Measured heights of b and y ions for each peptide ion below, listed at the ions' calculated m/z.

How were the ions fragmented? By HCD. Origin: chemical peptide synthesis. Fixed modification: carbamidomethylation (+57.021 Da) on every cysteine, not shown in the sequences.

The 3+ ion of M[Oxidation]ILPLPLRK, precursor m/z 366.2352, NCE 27
147.11 68 y1
257.18 297 y4 2+
261.13 106 b2
303.21 27 y2
362.25 216 y6 2+
374.21 198 b3
416.30 140 y3
418.79 66 y7 2+
513.35 999 y4
626.43 64 y5
723.49 62 y6

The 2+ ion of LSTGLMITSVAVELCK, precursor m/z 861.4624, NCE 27
147.11 56 y1
201.12 56 b2
307.14 57 y2
359.19 163 b4
420.23 58 y3
472.28 98 b5
549.27 212 y4
603.32 193 b6
648.34 122 y5
716.40 45 b7
719.38 299 y6
818.44 130 y7
905.48 349 y8
1006.52 999 y9
1119.61 651 y10
1250.65 583 y11
1363.73 53 y12
1420.75 121 y13
1521.80 39 y14

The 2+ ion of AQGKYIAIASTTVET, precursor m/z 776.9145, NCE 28
120.07 120 y1
200.10 284 b2
249.11 339 y2
257.12 54 b3
348.18 158 y3
366.71 43 b7 2+
385.22 118 b4
423.25 179 b8 2+
449.22 83 y4
458.77 509 b9 2+
502.28 471 b10 2+
548.28 198 b5
550.27 70 y5
603.33 31 b12 2+
637.30 47 y6
661.37 599 b6
708.34 140 y7
732.40 610 b7
821.43 50 y8
845.49 999 b8
916.53 715 b9
1003.56 243 b10
1104.60 86 b11
1205.65 145 b12
1304.72 168 b13
1353.73 50 y13

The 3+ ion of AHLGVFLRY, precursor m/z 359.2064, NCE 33
182.08 103 y1
209.10 768 b2
322.19 215 b3
338.18 313 y2
379.21 440 b4
451.27 999 y3
478.28 175 b5
598.33 459 y4